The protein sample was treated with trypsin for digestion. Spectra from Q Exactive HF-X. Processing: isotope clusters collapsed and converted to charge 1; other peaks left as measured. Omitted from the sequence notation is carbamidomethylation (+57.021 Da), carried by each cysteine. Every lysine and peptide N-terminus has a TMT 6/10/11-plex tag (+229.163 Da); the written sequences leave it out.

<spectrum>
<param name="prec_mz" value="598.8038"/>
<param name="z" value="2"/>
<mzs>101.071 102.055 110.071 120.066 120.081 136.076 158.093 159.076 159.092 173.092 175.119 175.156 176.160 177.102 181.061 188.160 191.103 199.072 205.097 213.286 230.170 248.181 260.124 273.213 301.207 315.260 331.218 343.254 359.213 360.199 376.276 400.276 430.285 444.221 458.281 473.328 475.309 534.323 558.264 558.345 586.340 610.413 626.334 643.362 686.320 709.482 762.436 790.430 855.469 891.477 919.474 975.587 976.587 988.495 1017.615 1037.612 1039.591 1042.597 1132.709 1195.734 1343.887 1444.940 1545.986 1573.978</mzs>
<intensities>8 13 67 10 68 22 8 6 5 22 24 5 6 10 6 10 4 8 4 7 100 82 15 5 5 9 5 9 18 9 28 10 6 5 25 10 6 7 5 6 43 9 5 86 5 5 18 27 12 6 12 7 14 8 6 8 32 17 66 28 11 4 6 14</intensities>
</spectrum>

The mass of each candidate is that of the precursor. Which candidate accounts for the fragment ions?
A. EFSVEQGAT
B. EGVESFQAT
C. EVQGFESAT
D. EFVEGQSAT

C, peptide EVQGFESAT. Matches among the b and y ions: 3 for A, 3 for B, 8 for C and 4 for D.

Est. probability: 0.99
Marked peaks:
120.066 y1
191.103 y2
359.213 b1
458.281 b2
586.340 b3
643.362 b4
790.430 b5
919.474 b6
102.055 y1-H2O
173.092 y2-H2O
260.124 y3-H2O
626.334 b4-NH3
988.495 b7-H2O
331.218 a1
430.285 a2
558.345 a3
762.436 a5
891.477 a6
101.071 Q immonium
120.081 F immonium
230.170 tag ion